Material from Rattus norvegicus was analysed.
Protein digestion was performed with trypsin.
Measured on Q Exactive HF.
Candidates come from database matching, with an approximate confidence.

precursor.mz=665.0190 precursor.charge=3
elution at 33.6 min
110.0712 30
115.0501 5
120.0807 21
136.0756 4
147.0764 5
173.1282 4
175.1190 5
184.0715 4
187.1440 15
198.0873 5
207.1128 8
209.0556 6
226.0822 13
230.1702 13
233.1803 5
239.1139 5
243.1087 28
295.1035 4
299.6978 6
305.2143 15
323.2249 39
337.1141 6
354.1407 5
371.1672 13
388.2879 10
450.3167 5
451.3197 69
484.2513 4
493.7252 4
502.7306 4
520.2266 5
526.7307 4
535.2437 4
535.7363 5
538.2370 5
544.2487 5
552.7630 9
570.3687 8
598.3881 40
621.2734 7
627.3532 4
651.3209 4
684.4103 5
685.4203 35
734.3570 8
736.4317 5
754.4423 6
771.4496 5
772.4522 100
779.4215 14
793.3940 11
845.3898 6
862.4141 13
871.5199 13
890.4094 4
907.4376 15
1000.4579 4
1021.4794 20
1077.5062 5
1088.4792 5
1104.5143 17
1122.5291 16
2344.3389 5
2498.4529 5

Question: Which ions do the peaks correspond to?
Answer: 451.3197 = y1+; 598.3881 = y2+; 299.6978 = y2++; 685.4203 = y3+; 772.4522 = y4+; 871.5199 = y5+; 243.1087 = b2+; 371.1672 = b3+; 484.2513 = b4+; 793.3940 = b7+; 907.4376 = b8+; 1021.4794 = b9+; 1122.5291 = b10+; 754.4423 = y4-H2O+; 226.0822 = b2-NH3+; 354.1407 = b3-NH3+; 890.4094 = b8-NH3+; 502.7306 = b9-NH3++; 1104.5143 = b10-H2O+; 552.7630 = b10-H2O++; 239.1139 = TH internal; 110.0712 = imm(H); 120.0807 = imm(F); 305.2143 = intact tag

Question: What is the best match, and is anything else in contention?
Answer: NQQITHANNTVSSFK[TMTpro], 99%

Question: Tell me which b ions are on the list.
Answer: b2, b3, b4, b7, b8, b9 and b10.